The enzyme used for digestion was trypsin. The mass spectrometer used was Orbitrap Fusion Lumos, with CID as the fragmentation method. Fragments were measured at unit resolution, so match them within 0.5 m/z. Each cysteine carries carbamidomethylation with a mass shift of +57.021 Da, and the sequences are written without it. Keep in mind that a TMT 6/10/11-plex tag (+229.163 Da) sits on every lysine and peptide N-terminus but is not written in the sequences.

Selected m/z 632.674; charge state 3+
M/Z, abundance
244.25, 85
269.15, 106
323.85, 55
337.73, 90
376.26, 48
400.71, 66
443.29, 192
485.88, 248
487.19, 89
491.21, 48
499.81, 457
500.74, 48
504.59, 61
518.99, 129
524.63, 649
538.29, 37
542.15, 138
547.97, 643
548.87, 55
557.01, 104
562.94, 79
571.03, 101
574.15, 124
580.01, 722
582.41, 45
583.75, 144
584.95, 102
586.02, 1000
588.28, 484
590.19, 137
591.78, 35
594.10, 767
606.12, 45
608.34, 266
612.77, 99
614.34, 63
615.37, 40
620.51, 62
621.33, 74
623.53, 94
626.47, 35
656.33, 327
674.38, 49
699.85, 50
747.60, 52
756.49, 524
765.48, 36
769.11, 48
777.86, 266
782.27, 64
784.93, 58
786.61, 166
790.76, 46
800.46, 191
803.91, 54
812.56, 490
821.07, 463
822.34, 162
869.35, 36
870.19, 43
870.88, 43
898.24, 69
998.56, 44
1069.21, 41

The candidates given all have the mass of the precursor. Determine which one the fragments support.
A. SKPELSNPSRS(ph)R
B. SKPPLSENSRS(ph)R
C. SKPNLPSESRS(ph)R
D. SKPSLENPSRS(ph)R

Option C, SKPNLPSESRS(ph)R. Number of matched b and y ions: 9 for A, 9 for B, 15 for C and 10 for D.

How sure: 95%
Interpreted peaks:
244.25	y2-H3PO4 or y4-H3PO4 2+
337.73	b2 2+
400.71	y7-H3PO4 2+
443.29	b4 2+
487.19	y4-H3PO4
499.81	b5 2+
518.99	b10 3+
542.15	b11-H3PO4 3+
562.94	y10-H3PO4 2+
591.78	b7 2+
656.33	b8 2+
674.38	b2
699.85	b9 2+
777.86	b10 2+
800.46	y7-H3PO4
812.56	b11-H3PO4 2+
898.24	y7
998.56	b5